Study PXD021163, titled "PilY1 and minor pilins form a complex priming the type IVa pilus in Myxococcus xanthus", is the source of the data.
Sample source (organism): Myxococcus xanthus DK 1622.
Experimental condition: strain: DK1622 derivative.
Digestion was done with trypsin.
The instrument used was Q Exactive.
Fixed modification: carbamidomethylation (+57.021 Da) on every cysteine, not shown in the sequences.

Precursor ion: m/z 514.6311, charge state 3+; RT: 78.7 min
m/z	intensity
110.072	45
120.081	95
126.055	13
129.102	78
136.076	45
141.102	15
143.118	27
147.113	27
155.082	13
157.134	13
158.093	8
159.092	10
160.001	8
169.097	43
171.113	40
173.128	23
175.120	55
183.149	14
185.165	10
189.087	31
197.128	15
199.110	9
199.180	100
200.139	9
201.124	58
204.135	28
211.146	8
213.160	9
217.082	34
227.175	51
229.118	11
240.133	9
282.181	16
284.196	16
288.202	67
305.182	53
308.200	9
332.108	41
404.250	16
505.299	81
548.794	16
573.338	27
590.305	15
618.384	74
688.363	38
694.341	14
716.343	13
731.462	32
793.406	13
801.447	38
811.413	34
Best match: TPPLSESVLITVTGK (0.99)
PTMs: none | Elemental formula: C69H120N16O23 | Precursor error: +0.2 ppm | Matched intensity: 32% | Taxon: Myxococcus xanthus
Peak annotations: y1-H2O at 129.102; y1 at 147.113; a2 at 171.113; b2 at 199.110; y2 at 204.135; y3 at 305.182; int(PPL) at 308.200; y4 at 404.250; y5 at 505.299; y6 at 618.384; b7-H2O at 694.341; y7 at 731.462; b8-H2O at 793.406; b8 at 811.413